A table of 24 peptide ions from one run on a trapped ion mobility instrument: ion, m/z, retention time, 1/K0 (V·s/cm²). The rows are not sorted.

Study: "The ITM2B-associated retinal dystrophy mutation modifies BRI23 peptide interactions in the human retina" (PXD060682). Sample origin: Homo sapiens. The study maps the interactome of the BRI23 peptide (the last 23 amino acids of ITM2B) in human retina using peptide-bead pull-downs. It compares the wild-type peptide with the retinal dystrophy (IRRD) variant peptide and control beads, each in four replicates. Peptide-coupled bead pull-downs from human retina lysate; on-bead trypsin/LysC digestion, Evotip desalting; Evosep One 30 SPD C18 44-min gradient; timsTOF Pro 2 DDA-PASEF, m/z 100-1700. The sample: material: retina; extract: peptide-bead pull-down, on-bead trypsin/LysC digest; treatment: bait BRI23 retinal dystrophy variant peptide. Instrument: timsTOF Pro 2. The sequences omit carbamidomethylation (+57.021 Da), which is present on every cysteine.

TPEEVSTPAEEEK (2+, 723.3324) RT 10.0 min; 1/K0 = 0.981
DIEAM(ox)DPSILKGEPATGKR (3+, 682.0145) RT 25.9 min; 1/K0 = 0.919
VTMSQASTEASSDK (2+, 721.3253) RT 9.2 min; 1/K0 = 0.975
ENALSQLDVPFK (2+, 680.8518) RT 34.6 min; 1/K0 = 0.976
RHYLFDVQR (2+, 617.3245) RT 17.3 min; 1/K0 = 0.936
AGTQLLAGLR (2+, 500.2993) RT 27.1 min; 1/K0 = 0.829
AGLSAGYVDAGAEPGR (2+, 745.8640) RT 18.8 min; 1/K0 = 1.026
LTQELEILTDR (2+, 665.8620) RT 31.9 min; 1/K0 = 0.984
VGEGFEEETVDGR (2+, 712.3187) RT 16.9 min; 1/K0 = 0.991
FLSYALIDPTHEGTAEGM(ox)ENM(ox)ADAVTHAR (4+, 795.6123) RT 38.1 min; 1/K0 = 1.026
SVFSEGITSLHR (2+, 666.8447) RT 25.9 min; 1/K0 = 1.009
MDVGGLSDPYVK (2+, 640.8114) RT 26.6 min; 1/K0 = 0.961
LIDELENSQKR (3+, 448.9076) RT 14.1 min; 1/K0 = 0.779
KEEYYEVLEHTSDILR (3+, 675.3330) RT 33.3 min; 1/K0 = 0.934
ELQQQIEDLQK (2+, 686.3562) RT 22.1 min; 1/K0 = 0.991
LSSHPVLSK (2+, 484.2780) RT 8.3 min; 1/K0 = 0.814
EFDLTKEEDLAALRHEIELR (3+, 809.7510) RT 35.4 min; 1/K0 = 1.068
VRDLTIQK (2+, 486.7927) RT 9.6 min; 1/K0 = 0.833
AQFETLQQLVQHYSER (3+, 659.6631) RT 39.1 min; 1/K0 = 0.920
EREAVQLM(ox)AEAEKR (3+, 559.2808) RT 18.9 min; 1/K0 = 0.838
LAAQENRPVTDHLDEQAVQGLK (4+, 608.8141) RT 20.5 min; 1/K0 = 0.902
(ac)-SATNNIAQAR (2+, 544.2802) RT 11.8 min; 1/K0 = 0.891
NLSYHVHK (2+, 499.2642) RT 7.3 min; 1/K0 = 0.815
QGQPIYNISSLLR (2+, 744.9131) RT 38.4 min; 1/K0 = 1.009